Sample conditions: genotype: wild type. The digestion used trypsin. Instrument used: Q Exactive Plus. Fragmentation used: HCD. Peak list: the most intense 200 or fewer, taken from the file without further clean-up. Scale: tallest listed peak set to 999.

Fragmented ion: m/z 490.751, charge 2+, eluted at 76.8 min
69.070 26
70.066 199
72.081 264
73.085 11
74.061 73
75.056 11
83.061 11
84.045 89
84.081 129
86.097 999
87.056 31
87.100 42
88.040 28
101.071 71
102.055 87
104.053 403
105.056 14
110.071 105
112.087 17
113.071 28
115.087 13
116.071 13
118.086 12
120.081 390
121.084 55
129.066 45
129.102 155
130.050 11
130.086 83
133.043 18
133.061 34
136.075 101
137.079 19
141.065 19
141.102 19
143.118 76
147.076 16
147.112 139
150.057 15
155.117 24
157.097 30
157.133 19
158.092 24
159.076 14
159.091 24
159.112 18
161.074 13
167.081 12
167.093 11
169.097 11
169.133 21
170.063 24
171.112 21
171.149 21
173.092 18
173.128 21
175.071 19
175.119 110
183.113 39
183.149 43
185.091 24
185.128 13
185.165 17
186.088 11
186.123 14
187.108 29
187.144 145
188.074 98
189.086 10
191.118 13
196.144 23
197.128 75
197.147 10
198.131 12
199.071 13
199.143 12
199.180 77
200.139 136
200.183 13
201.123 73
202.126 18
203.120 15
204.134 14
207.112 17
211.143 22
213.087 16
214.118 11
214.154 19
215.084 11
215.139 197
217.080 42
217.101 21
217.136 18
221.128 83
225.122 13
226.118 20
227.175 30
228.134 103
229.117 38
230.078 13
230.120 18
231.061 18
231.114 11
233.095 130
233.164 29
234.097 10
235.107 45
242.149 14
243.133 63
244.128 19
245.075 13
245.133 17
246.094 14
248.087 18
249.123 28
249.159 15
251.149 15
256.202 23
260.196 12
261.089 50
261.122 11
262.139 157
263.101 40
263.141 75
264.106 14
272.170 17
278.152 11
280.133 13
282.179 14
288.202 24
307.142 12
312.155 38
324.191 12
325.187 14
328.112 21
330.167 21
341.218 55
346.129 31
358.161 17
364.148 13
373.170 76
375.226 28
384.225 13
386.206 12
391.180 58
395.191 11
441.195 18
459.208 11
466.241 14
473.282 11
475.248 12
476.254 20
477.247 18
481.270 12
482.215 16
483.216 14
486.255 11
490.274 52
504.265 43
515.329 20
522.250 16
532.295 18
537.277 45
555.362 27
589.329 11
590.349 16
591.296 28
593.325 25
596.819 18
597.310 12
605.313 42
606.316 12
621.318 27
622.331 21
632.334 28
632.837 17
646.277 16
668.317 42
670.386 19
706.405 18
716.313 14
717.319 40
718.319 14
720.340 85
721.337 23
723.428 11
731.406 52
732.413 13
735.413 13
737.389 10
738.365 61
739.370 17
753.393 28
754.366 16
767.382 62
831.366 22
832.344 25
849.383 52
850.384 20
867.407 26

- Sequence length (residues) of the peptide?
  8 amino acid residues.

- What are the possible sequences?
  IEFSELDK
How sure: near certain, 99%

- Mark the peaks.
  E-H2O immonium 84.045 | K-NH3 immonium 84.081 | L/I immonium 86.097 | L/I immonium M+1 87.100 | D immonium 88.040 | E immonium 102.055 | F immonium 120.081 | F immonium M+1 121.084 | y_1-H2O 129.102 | y_1-NH3 130.086 | y_1 147.112 | a_2 215.139 | b_2-H2O 225.122 | b_2 243.133 | y_2-H2O 244.128 | y_2 262.139 | int. SEL-H2O 312.155 | int. SEL 330.167 | int. ELD 358.161 | int. EFS 364.148 | y_3 375.226 | y_4-H2O 486.255 | y_4 504.265 | y_5 591.296 | y_6 738.365 | y_6 M+1 739.370 | y_7 867.407

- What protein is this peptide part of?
  Phosphomannomutase 1 (Pmm1, O35621), residues 151 to 158.

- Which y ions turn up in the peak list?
  y1, y2, y3, y4, y5, y6 and y7.